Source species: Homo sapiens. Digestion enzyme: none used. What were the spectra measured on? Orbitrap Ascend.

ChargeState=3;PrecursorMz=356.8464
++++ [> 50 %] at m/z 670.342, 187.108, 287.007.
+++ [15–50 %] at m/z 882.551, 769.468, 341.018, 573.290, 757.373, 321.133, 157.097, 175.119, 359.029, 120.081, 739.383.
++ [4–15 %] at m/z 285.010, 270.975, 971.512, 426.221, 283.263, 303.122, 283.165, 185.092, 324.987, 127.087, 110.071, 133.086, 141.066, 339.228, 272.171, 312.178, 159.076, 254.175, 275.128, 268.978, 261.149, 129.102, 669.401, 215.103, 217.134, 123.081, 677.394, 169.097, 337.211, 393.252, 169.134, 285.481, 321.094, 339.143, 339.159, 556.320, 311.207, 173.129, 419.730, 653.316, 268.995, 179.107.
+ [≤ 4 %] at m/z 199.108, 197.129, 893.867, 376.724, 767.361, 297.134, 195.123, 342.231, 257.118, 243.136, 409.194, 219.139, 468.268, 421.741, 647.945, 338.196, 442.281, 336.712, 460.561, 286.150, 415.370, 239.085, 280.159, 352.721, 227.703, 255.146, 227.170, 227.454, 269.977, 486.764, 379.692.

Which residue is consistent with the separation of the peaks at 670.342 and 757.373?
Gap: 87.031 | Match: serine (S) | Residue mass: 87.032

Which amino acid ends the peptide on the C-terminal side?
It is arginine (R).

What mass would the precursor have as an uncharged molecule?
Neutral mass: 1067.517 Da; formula: (m/z − 1.00728) × 3.

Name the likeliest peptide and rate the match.
DVPSPFNHR [99%]

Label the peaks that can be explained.
110.071 → H immonium
120.081 → F immonium
175.119 → y1
187.108 → a2
215.103 → b2
285.481 → y7+++
312.178 → y2
409.194 → y3-NH3
426.221 → y3
573.290 → y4
653.316 → y5-NH3
670.342 → y5
757.373 → y6